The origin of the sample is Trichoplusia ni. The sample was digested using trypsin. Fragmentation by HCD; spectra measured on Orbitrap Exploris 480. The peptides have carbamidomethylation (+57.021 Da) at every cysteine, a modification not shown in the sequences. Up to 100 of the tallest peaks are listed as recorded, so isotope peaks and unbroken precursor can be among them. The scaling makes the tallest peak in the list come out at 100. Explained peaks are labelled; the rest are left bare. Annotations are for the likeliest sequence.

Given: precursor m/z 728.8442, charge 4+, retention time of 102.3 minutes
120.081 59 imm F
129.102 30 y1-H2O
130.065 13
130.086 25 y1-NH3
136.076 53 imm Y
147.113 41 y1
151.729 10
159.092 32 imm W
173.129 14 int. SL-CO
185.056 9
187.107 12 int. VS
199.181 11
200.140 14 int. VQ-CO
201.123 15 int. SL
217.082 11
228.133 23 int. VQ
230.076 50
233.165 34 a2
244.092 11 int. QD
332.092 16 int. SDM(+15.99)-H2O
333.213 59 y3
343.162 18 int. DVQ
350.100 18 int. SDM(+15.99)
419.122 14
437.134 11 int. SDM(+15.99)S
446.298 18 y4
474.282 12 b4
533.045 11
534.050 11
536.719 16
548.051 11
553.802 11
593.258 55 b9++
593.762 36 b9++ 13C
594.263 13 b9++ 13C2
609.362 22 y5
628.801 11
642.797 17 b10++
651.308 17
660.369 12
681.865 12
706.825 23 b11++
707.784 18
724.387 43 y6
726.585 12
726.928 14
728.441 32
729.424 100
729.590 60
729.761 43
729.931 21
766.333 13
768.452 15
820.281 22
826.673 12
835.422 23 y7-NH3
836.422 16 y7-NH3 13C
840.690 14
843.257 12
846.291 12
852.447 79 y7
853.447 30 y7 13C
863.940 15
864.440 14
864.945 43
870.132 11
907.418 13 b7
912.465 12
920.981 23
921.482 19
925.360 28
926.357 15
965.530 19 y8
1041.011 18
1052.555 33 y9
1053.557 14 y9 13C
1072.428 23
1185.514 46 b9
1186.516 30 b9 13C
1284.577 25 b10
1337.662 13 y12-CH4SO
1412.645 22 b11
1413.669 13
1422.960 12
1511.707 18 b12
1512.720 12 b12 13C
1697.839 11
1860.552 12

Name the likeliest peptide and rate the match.
LFGRWSCYDVQVSDM(+15.99)SLQDYISVK (very strong)

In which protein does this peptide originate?
Ribosomal protein S5 (LOC113492600, Q4VM05), residues 34 to 57; the same sequence is also encoded elsewhere (other genes: 1).

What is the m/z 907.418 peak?
The peak at m/z 907.418 is the ion b7, which here means the first 7 residues (LFGRWSC), charge 1+.

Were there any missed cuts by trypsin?
The chain stayed uncut after R4, which makes 1.

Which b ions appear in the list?
b4, b7, b9, b10, b11 and b12.